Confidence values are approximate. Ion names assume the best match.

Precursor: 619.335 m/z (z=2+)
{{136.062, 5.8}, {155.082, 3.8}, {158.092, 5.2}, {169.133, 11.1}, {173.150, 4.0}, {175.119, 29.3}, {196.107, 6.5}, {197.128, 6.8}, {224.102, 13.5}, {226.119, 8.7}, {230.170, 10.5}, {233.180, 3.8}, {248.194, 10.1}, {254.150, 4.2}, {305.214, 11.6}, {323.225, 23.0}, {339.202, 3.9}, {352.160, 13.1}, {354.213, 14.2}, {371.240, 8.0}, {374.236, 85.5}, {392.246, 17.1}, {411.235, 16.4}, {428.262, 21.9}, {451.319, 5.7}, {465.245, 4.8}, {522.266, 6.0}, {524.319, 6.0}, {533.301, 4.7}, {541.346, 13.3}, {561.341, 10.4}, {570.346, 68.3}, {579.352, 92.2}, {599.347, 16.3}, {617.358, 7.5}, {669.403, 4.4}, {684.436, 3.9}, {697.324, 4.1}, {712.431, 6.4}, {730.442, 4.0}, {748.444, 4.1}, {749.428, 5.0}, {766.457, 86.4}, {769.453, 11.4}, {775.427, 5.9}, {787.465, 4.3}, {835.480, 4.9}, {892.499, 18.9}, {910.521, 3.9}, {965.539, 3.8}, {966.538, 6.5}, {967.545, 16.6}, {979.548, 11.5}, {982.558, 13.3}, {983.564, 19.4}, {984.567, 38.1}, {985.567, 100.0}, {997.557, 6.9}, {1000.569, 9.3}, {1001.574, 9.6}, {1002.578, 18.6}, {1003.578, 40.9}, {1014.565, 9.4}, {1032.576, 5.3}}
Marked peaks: 766.457 (y7); 570.346 (parent-H3PO4^2); 175.119 (y1); 428.262 (y4); 411.235 (y4-NH3); 599.347 (b3-H3PO4); 354.213 (y3-NH3); 541.346 (y5); 305.214 (intact tag); 769.453 (b5-H3PO4); 371.240 (y3); 712.431 (b4-H3PO4); 524.319 (y5-NH3); 158.092 (y1-NH3); 749.428 (y7-NH3); 669.403 (y6); 254.150 (int. GPV); 697.324 (b3); 339.202 (int. PQL)
Peptide: (tmtpro)-S(ph)PQLGPVR
Match probability: 99%
PTMs: a TMTpro tag on the N-terminus and phosphorylation on S1; Intensity explained: 32%; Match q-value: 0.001; Taxon: Mus musculus; Observed mass: 1236.655 Da; Order not fixed by the main ion series: P6-V7

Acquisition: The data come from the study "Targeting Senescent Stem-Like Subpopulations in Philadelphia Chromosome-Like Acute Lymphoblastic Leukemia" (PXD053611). organism=Mus musculus. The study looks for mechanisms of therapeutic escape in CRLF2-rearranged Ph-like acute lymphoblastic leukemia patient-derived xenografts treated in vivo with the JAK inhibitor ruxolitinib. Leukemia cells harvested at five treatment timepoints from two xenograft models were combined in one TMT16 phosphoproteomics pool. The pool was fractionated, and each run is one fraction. Sample details: run type: fraction series; material: leukemia cells from xenograft; health: CRLF2-rearranged Ph-like B-cell acute lymphoblastic leukemia; treatment: ruxolitinib in vivo; extract: TiO2 phosphopeptide enrichment; mixed channels: ruxolitinib 0, 3, 7, 28, 56 days in two xenograft models; fraction: 2. Proteins were digested with trypsin. Measured on Q Exactive HF (HCD).